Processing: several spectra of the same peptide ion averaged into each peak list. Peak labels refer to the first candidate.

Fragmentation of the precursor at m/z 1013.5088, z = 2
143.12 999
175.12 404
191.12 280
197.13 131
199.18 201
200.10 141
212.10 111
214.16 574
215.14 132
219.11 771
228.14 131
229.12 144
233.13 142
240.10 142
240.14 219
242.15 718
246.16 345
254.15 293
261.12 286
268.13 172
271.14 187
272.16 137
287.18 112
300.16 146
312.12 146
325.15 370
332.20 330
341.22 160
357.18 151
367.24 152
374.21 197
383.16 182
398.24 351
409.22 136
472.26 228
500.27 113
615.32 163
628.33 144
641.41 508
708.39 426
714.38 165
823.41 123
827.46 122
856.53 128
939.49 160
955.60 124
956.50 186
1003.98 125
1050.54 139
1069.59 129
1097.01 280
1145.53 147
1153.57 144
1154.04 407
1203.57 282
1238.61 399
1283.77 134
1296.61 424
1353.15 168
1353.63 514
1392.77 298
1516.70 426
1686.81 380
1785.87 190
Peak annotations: 175.12 (y1), 228.14 (internal AVG), 341.22 (internal AVGL), 409.22 (y3), 708.39 (y5), 823.41 (y6), 1050.54 (y8), 1238.61 (y10), 1353.63 (y11), 1516.70 (y12), 1686.81 (y14), 1785.87 (y15)
Candidate: (prop)-LAVGLYDGMNLDWLAYR (confident, 99%)
Modifications: propionylation on the N-terminus | Monoisotopic mass: 2025.0030 Da | Bonds covered: 10 of 16 | Protein: Tryptophanase (tnaA, P0A853) | Residues: 318-334 | Order not shown by the fragments: L1-A2, G4-L5, G8-M9, N10-L11, W13-L14, A15-Y16

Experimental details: The material is from Escherichia coli. The experiment used HCD for fragmentation.